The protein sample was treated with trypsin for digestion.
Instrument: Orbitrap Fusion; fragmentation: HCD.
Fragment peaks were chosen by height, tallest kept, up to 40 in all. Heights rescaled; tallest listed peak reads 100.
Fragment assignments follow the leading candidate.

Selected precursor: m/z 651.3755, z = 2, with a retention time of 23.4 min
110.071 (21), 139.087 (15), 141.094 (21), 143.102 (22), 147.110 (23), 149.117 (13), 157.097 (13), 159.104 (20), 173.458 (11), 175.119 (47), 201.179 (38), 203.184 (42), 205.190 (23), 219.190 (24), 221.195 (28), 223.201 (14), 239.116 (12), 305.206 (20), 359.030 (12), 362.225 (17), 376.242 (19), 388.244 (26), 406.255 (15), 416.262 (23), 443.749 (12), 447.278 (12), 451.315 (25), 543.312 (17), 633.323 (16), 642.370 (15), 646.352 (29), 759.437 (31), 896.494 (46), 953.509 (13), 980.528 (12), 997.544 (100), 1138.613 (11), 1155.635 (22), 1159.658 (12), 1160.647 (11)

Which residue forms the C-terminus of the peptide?
R (arginine).

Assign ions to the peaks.
110.07 H immonium, 175.12 y1+, 406.26 b1+, 416.26 y3+, 443.75 b5++, 543.31 b2+, 642.37 p-H2O++, 646.35 y5+, 759.44 y6+, 896.49 y7+

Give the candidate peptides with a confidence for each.
#1 (+304.21)-THLTELQR | 0.98

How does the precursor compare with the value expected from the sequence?
The calculated value is m/z 651.3776, and the resulting error is -3.2 ppm.